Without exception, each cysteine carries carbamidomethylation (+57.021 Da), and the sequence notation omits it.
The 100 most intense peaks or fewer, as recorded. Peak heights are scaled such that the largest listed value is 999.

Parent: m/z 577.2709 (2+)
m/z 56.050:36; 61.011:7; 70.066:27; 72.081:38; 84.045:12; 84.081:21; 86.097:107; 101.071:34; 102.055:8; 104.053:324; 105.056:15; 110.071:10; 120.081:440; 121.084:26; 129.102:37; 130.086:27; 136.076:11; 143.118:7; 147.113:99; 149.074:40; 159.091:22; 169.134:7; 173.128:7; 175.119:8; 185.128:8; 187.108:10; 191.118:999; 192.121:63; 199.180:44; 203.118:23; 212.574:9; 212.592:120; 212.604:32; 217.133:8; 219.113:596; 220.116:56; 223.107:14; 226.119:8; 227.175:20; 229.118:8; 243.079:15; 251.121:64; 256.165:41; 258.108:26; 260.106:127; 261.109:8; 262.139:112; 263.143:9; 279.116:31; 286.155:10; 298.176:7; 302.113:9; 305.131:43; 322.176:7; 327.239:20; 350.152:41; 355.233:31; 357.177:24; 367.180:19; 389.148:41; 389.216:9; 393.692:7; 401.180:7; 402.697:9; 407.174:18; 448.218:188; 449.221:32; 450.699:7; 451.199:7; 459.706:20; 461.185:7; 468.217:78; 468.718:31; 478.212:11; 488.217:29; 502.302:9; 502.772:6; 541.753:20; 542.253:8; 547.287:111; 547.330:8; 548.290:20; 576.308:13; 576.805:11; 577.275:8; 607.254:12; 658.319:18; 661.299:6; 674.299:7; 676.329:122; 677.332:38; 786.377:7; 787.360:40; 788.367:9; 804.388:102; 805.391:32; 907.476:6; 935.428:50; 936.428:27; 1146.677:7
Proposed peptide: AFMQEVWDK
Conf.: confident
Modified residues: none
Molecular formula: C53H76N12O15S
Precursor error: -0.1 ppm
Intensity explained: 84%
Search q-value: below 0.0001
Protein: Aldose reductase (CNAG_05521, J9VWX4)
Position in protein: 284-292
Taxon: Cryptococcus neoformans
Observed mass: 1152.527 Da
Order taken from the database: none
Fragment matches:
  72.081 V immonium
  84.045 E-H2O immonium
  84.081 K-NH3 immonium
  101.071 Q immonium
  102.055 E immonium
  104.053 M immonium
  105.056 M immonium iso1
  120.081 F immonium
  121.084 F immonium iso1
  129.102 y1-H2O
  130.086 y1-NH3
  147.113 y1
  159.091 W immonium
  191.118 a2
  192.121 a2 iso1
  219.113 b2
  220.116 b2 iso1
  229.118 int(EV)
  251.121 int(FM-CO)
  258.108 int(QE)
  260.106 int(MQ)
  261.109 int(MQ) iso1
  262.139 y2
  263.143 y2 iso1
  279.116 int(FM)
  286.155 int(VW)
  302.113 int(WD)
  350.152 b3
  357.177 int(QEV)
  389.148 int(MQE)
  393.692 y6-H2O 2+
  401.180 int(VWD)
  402.697 y6 2+
  407.174 int(FMQ)
  448.218 y3
  449.221 y3 iso1
  459.706 y7-NH3 2+
  461.185 b4-NH3
  468.217 y7 2+
  468.718 y7 2+ iso1
  478.212 b4
  488.217 int(MQEV)
  541.753 y8 2+
  542.253 y8 2+ iso1
  547.287 y4
  548.290 y4 iso1
  607.254 b5
  658.319 y5-H2O
  676.329 y5
  677.332 y5 iso1
  786.377 y6-H2O
  787.360 y6-NH3
  788.367 y6-NH3 iso1
  804.388 y6
  805.391 y6 iso1
  935.428 y7
  936.428 y7 iso1

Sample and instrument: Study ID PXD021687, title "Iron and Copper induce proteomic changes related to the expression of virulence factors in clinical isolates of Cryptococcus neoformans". Species: Cryptococcus neoformans VNI. Conditions of this sample: strain: clinical isolate 2807 (VNI); material: cytoplasmic protein extract of yeast cells; medium: minimal medium. Protease: trypsin. Spectra were acquired on Q Exactive HF.